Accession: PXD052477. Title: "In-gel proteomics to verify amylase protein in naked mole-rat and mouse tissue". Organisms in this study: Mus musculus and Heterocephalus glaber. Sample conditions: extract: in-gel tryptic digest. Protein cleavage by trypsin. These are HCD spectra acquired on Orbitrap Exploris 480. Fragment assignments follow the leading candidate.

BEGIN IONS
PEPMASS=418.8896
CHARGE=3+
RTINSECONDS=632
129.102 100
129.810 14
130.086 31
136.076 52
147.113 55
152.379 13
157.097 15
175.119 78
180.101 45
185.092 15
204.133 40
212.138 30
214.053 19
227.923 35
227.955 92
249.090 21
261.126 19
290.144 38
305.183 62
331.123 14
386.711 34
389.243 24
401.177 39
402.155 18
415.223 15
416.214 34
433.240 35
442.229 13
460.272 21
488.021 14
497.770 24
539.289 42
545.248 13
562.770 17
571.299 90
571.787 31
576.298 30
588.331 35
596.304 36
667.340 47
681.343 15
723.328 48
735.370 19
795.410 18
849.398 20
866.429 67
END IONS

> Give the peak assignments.
129.102 y1-H2O | 130.086 y1-NH3 | 136.076 imm. Y | 147.113 y1 | 204.133 y2 | 261.126 b2 | 290.144 y5-NH3^2+ | 305.183 y3 | 416.214 y4-NH3 | 433.240 y4 | 497.770 y9^2+ | 562.770 y10-NH3^2+ | 596.304 y5 | 667.340 y6 | 866.429 y8

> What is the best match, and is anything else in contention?
1. IM(+15.99)KAQAYQTGK 0.99

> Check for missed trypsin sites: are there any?
missed=1; after K3.

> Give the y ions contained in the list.
y1, y2, y3, y4, y5, y6, y8 and y9.

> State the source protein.
Endoplasmin (Hsp90b1, P08113, Mus musculus), residues 661 to 671 (other genes whose proteins hold it: 2).